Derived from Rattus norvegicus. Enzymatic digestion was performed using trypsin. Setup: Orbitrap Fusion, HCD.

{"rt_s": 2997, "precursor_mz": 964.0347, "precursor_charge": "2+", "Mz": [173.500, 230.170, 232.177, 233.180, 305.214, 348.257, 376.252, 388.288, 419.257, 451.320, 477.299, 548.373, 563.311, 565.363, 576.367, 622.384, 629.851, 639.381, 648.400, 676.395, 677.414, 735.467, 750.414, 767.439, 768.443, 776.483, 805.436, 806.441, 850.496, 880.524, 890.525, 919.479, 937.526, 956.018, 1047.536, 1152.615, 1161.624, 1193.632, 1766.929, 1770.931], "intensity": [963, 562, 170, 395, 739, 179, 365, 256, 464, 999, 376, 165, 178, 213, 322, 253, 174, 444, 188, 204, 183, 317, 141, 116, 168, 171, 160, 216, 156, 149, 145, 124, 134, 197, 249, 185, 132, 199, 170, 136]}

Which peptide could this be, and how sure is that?
(tmtpro)-NSGIENGALQGMK(tmtpro) (confidence 99%)

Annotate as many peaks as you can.
y1 +K(tmtpro) 451.320
y3 +GM 639.381
y4 +Q 767.439
y5 +L 880.524
b1 +(tmtpro)-N 419.257
b3 +SG 563.311
b4 +I 676.395
b5 +E 805.436
b6 +N 919.479
b8 +GA 1047.536
y4-NH3 750.414
a4 648.400
intact tag 305.214
Another precursor seems to contribute: (tmtpro)-ATVTVNTSDLGNK(tmtpro), charge 2, m/z 964.55; its peaks: b2 477.299, y2 565.363, b3 576.367, y3 622.384, b4 677.414, y4 735.467, b5 776.483, y5 850.496, b6 890.525, y6 937.526, y8 1152.615, b9 1193.632